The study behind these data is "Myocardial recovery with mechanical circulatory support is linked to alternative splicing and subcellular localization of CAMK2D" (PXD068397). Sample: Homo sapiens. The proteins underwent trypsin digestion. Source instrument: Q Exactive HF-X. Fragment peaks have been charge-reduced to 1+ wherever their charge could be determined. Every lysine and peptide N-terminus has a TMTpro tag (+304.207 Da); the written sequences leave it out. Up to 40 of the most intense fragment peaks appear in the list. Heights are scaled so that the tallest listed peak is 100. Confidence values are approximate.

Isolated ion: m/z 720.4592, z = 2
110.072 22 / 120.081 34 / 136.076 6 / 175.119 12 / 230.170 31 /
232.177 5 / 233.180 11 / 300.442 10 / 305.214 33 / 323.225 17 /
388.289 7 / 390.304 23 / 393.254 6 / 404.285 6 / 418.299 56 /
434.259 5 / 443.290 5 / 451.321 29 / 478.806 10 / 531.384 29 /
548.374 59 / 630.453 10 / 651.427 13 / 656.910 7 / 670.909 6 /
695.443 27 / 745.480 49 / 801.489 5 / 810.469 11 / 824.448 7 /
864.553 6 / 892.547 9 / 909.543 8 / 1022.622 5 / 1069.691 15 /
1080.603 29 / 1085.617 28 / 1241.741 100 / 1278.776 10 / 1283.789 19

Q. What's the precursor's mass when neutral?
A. 1438.904 Da, calculated as (m/z − 1.00728) × 2.

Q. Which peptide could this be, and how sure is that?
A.
1. LLVDFPK - 0.99

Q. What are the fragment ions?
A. 451.321 [y1 +K], 548.374 [y2 +P], 695.443 [y3 +F], 810.469 [y4 +D], 909.543 [y5 +V], 1022.622 [y6 +L], 418.299 [b1 +L], 531.384 [b2 +L], 630.453 [b3 +V], 745.480 [b4 +D], 892.547 [b5 +F], 390.304 [a1], 864.553 [a5], 120.081 [Imm-F], 305.214 [intact tag]

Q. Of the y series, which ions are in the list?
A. y1, y2, y3, y4, y5 and y6.